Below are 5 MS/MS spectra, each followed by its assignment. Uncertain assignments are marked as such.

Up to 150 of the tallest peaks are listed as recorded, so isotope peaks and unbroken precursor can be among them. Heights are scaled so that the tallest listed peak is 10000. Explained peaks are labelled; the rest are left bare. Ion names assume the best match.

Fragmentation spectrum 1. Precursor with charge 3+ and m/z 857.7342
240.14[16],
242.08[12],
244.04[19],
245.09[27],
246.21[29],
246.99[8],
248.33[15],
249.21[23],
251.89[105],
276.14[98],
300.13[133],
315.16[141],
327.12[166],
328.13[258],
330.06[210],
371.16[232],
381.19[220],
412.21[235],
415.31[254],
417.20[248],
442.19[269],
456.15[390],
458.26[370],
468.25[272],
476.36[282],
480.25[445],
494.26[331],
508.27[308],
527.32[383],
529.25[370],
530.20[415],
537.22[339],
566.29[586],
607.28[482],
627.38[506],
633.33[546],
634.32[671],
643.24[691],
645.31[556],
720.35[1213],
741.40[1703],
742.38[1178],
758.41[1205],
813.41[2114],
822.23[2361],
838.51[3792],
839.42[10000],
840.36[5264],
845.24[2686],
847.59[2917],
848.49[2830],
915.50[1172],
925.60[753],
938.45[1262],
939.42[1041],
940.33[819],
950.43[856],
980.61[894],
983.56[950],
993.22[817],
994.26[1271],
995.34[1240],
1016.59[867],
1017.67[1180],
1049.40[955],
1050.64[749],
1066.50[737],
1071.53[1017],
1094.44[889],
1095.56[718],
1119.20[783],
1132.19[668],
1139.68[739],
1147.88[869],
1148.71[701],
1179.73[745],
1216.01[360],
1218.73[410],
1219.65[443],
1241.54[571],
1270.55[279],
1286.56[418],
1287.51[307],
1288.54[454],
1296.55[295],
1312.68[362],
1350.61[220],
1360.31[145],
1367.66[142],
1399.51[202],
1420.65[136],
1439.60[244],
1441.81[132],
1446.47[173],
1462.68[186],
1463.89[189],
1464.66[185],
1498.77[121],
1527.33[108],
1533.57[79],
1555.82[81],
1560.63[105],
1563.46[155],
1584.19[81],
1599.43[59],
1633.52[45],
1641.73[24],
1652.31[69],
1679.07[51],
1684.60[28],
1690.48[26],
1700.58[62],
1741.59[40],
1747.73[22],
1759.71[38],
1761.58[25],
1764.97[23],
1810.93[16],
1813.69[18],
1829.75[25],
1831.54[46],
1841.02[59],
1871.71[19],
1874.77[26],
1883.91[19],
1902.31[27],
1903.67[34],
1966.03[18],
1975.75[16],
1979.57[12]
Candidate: unidentified
Measured neutral mass: 2570.181 Da

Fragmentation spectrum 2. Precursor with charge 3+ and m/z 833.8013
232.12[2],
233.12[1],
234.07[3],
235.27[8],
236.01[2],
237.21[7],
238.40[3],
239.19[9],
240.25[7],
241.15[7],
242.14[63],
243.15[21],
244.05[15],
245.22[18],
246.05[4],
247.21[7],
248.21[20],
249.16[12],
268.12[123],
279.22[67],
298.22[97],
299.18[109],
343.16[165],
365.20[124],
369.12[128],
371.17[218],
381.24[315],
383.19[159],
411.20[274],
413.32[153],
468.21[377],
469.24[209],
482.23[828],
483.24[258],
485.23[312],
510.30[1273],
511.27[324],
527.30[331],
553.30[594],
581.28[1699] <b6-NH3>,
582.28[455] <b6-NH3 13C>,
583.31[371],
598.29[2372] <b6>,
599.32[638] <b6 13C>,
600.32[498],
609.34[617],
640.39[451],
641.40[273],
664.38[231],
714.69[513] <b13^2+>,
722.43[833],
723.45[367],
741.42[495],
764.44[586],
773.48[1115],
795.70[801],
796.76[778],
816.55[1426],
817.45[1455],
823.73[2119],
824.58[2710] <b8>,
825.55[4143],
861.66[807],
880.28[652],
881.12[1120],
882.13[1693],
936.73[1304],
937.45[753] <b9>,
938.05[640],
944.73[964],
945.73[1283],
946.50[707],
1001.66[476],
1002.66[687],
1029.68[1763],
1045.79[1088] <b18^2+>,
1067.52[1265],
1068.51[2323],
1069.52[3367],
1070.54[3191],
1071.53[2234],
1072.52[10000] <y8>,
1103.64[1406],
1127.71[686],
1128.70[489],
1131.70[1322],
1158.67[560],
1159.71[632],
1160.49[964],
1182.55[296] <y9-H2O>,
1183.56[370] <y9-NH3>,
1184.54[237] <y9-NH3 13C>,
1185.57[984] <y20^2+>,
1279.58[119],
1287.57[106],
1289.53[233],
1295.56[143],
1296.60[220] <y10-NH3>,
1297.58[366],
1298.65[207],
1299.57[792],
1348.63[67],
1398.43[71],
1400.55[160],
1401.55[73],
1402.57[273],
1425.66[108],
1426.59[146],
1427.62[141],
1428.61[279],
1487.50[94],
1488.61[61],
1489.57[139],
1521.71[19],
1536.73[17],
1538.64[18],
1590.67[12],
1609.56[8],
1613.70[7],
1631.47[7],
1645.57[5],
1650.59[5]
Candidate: ELLGQGLLLR[+6.0201]SLQER[+6.0201]NQEQEK[+6.0201]
Estimated probability: 85%
Explained intensity: 28% | Measured neutral mass: 2498.382 Da | Order taken from the database: L2-G6, R10-Q13, E14-E18, Q19-K21

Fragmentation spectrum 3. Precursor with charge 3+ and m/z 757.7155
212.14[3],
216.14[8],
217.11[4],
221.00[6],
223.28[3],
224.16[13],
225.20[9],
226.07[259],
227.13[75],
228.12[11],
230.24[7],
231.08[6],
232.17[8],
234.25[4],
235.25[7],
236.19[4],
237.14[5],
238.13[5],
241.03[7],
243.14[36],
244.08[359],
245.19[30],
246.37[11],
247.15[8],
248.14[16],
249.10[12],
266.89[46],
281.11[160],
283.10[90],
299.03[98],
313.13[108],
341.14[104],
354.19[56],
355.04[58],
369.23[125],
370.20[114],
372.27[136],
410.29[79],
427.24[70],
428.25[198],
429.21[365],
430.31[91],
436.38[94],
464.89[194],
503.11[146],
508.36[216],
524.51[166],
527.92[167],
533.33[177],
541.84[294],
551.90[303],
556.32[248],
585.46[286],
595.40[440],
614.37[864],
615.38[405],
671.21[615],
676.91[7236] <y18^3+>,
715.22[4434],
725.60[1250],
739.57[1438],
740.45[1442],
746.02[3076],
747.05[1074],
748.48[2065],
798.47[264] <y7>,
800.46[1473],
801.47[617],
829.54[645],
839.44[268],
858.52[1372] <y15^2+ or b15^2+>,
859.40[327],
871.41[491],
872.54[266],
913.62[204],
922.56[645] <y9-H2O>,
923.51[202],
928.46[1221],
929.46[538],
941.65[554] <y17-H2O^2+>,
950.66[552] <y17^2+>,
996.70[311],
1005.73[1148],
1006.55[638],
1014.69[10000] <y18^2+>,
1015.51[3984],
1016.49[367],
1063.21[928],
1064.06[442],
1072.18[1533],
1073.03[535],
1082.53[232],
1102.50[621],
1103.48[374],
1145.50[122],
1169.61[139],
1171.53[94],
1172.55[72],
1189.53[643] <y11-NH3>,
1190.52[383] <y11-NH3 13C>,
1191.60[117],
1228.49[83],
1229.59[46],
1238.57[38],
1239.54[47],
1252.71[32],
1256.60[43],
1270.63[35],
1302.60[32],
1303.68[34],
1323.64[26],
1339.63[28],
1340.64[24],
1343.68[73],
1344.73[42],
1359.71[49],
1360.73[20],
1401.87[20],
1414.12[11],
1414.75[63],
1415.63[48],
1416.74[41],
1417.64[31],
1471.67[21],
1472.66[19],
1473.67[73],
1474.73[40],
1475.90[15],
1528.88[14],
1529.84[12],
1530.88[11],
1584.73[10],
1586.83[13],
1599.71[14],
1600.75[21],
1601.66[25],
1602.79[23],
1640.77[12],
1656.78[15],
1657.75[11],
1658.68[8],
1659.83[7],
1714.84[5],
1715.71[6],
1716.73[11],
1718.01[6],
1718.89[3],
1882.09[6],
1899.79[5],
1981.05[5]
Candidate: ELEIAR[+10.0083]TNQEHAALEAENSK[+8.0142]
Estimated probability: 60%
Measured neutral mass: 2270.125 Da

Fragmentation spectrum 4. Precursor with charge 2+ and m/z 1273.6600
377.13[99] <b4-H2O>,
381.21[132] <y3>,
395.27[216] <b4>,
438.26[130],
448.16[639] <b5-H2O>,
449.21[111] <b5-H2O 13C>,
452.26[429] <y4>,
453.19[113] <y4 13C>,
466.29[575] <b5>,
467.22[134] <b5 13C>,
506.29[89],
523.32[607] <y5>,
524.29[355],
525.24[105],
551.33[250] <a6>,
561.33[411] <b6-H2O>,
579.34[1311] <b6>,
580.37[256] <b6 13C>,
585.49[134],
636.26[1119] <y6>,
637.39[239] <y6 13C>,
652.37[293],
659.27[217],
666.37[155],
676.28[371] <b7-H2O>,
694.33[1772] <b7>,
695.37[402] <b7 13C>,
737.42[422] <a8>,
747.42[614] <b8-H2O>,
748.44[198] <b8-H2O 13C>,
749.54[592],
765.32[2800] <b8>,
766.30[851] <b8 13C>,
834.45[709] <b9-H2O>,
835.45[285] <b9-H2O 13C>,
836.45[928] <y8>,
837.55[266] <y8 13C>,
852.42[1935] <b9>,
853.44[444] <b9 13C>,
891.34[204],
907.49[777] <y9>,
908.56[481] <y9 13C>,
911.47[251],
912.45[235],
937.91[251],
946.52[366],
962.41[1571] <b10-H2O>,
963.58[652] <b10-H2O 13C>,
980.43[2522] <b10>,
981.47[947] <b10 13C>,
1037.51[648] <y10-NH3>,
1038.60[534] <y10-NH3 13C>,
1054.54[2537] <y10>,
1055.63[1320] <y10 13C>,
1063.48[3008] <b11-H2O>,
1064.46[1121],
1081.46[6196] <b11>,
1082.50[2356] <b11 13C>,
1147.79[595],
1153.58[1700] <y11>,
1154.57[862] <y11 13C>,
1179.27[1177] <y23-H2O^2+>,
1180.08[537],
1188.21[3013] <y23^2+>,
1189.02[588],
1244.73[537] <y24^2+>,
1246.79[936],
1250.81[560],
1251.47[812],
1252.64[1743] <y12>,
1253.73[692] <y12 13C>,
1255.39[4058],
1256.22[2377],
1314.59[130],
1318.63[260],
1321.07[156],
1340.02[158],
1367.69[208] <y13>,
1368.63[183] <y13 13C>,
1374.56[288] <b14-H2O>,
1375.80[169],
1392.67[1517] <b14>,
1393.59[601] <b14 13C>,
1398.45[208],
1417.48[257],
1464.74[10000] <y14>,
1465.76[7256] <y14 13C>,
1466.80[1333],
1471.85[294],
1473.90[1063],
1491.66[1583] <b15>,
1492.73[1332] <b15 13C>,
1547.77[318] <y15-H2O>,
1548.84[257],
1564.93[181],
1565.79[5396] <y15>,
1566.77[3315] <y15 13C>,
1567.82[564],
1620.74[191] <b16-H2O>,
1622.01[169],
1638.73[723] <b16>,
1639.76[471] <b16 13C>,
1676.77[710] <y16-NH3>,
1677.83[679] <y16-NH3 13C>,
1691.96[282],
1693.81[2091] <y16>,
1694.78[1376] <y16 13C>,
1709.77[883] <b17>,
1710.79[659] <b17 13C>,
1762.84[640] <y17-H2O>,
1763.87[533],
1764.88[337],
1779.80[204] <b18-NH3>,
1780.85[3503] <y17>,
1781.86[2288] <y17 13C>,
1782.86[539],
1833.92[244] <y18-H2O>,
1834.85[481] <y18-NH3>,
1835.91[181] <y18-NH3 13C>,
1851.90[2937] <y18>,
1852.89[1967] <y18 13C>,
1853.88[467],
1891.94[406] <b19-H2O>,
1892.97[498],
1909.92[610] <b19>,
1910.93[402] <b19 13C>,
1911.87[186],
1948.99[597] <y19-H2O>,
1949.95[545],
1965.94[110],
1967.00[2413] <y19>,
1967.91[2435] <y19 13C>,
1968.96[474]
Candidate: GIHSAIDASQTPDVVFASILAAFSK as its M+1 isotope
Estimated probability: 85%
Explained intensity: 82% | Protein: Adenylate kinase 2, mitochondrial (AK2, P54819) | Organism: Homo sapiens | Measured neutral mass: 2545.305 Da (M+1 peak) | Order taken from the database: H3-S4, S18-I19, F23-K25

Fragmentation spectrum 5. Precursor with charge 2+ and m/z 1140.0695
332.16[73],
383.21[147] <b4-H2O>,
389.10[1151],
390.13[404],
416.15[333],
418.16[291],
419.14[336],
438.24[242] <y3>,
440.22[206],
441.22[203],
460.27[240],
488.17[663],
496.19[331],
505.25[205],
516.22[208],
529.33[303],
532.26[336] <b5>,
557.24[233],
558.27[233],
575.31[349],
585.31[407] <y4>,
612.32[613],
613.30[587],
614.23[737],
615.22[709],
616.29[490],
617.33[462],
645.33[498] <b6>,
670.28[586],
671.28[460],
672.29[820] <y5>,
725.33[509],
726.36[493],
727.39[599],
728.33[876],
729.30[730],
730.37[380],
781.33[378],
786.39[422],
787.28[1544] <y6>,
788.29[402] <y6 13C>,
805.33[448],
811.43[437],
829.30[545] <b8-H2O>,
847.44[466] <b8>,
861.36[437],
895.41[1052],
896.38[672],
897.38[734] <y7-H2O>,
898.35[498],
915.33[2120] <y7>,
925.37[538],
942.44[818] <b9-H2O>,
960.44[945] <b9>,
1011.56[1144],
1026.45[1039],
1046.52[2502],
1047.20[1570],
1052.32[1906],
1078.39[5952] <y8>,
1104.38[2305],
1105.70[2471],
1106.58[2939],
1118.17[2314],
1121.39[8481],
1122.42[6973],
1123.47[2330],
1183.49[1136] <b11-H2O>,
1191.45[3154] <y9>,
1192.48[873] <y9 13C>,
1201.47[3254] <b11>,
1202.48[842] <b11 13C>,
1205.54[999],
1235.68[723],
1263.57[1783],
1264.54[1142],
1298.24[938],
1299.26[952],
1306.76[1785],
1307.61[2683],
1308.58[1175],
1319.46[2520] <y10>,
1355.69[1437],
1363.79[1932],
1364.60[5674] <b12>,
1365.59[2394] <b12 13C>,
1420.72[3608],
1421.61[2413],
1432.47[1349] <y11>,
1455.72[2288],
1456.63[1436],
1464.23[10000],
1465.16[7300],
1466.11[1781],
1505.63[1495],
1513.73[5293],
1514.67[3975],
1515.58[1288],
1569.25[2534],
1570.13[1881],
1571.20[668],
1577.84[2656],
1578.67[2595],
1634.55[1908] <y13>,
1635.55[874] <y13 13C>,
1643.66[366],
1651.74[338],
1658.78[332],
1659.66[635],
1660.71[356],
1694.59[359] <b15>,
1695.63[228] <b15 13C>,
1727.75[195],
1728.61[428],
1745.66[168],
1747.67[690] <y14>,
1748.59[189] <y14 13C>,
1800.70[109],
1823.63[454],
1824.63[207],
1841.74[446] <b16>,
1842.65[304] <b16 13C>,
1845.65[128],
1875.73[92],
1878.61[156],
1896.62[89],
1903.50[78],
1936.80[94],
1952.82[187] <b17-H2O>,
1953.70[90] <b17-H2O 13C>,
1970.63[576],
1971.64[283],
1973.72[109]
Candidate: SLLSMLSDLQIYQDSFEQR[+6.0201]
Estimated probability: 99%
Explained intensity: 25% | Protein: Cullin-4B (CUL4B, Q13620) | Organism: Homo sapiens | Measured neutral mass: 2278.124 Da | Order taken from the database: S1-M5, S7-D8, E17-R19

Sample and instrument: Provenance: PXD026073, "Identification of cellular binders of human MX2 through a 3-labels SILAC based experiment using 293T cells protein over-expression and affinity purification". Source species: Homo sapiens. The study searches for cellular proteins that bind the interferon-induced antiviral protein MX2 in human 293T cells. Tagged MX2, MX1, the MX2 R11-13A mutant, GFP or GFP fused to the MX2 amino-terminal domain, or empty vector were over-expressed in cells labelled by 3-plex SILAC, affinity purified, pooled and compared by binding protein ratios. Protease: trypsin. Run on LTQ Orbitrap Velos. Fragments were measured at unit resolution, so match them within 0.5 m/z.